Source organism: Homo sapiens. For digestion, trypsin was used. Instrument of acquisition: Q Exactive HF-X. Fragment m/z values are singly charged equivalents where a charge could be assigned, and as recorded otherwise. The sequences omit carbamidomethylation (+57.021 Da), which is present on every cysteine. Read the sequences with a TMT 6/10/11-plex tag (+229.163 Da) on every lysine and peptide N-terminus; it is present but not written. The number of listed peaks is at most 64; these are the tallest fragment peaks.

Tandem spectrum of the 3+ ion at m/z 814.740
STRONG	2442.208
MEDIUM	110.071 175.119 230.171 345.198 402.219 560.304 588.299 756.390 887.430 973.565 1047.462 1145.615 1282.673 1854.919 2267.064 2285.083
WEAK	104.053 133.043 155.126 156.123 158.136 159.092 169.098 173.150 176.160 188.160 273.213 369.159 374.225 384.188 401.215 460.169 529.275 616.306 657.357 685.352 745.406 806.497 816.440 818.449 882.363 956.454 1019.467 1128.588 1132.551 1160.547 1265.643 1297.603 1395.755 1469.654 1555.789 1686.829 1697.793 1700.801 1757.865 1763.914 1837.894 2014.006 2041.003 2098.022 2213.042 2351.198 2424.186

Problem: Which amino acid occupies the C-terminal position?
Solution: Arginine [R].

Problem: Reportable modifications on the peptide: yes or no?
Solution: Modifications to report: none.

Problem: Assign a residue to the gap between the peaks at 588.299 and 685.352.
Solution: The peaks are 97.053 apart, matching proline (P) with residue mass 97.053.

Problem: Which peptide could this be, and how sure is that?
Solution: DGWPAMCIHGDKSQPER
Estimated confidence: 0.99

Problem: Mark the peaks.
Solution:
| m/z | ion |
|---|---|
| 104.053 | imm. M |
| 110.071 | imm. H |
| 133.043 | imm. C(cam) |
| 159.092 | imm. W |
| 169.098 | int(PA) |
| 175.119 | y1 |
| 230.171 | tag ion |
| 345.198 | b1 |
| 374.225 | a2 |
| 384.188 | y3-NH3 |
| 401.215 | y3 |
| 402.219 | b2 |
| 460.169 | int(PAMC) |
| 529.275 | y4 |
| 560.304 | a3 |
| 588.299 | b3 |
| 616.306 | y5 |
| 657.357 | a4 |
| 685.352 | b4 |
| 756.390 | b5 |
| 887.430 | b6 |
| 973.565 | y6 |
| 1019.467 | a7 |
| 1047.462 | b7 |
| 1128.588 | y8-NH3 |
| 1132.551 | a8 |
| 1145.615 | y8 |
| 1160.547 | b8 |
| 1265.643 | y9-NH3 |
| 1282.673 | y9 |
| 1297.603 | b9 |
| 1395.755 | y10 |
| 1469.654 | b11 |
| 1555.789 | y11 |
| 1686.829 | y12 |
| 1757.865 | y13 |
| 1837.894 | y14-NH3 |
| 1854.919 | y14 |
| 2041.003 | y15 |
| 2098.022 | y16 |
| 2442.208 | precursor |